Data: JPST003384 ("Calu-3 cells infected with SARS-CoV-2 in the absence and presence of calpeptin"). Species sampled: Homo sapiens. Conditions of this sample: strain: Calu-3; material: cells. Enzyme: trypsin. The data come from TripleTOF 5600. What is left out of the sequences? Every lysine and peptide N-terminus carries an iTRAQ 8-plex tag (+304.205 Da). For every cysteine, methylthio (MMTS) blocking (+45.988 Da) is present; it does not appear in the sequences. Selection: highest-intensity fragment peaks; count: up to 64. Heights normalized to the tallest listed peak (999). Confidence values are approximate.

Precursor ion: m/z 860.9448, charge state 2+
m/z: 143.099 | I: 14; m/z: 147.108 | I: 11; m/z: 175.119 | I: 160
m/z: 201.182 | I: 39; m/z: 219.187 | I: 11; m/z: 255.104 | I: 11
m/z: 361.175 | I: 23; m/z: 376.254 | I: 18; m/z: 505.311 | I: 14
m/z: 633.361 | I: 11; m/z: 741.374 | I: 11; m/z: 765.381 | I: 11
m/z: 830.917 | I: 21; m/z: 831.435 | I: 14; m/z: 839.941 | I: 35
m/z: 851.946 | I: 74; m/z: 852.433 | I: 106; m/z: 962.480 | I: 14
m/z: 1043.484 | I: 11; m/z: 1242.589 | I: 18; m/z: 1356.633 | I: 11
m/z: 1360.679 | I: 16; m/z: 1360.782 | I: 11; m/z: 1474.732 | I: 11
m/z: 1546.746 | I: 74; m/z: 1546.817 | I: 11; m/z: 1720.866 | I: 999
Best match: AQEEAERLEADR
Assignment confidence: 90%
Mods: only the fixed ones; Formula: C63[13C]7H117N22[15N]O27; Calculated monoisotopic mass: 1719.8694 Da; Error: +3.3 ppm; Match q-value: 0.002; Organism: Homo sapiens; Precursor neutral mass: 1719.875 Da; Order taken from the database: Q2-E3, E4-E6, R7-E9, A10-D11
Explained peaks:
| m/z | ion |
|---|---|
| 175.12 | y1 |
| 376.25 | b1 |
| 633.36 | b3 |
| 765.38 | b11-NH3^2 |
| 851.95 | parent-H2O^2 |
| 852.43 | parent-NH3^2 |
| 962.48 | b6 |
| 1360.68 | b9 |
| 1546.75 | b11 |